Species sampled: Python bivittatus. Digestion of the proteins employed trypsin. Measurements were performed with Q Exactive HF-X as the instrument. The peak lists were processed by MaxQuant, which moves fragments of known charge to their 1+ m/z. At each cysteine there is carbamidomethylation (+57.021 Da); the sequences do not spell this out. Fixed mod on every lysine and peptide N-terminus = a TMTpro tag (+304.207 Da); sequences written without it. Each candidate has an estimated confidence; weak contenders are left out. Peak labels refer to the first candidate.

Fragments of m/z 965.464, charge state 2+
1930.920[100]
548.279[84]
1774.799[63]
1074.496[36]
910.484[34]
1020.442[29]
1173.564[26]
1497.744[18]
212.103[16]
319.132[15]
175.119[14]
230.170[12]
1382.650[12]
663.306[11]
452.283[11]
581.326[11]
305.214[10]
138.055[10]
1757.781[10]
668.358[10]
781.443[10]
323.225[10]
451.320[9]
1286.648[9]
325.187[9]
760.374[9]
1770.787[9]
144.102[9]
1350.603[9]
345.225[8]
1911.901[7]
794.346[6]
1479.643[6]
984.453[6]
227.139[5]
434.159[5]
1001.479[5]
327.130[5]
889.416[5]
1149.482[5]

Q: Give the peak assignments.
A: 175.119 -> y1 +R; 548.279 -> y5; 663.306 -> y6 +N(deam); 794.346 -> y7 +M; 1020.442 -> y9 +PE; 1149.482 -> y10 +E; 452.283 -> b1 +F; 581.326 -> b2 +E; 668.358 -> b3 +S; 781.443 -> b4 +L; 910.484 -> b5 +E; 1382.650 -> b9; 305.214 -> cleaved tag

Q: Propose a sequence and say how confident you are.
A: FESLEPEMN(deam)SQASR
ID confidence: high, 99%
Close rivals: none found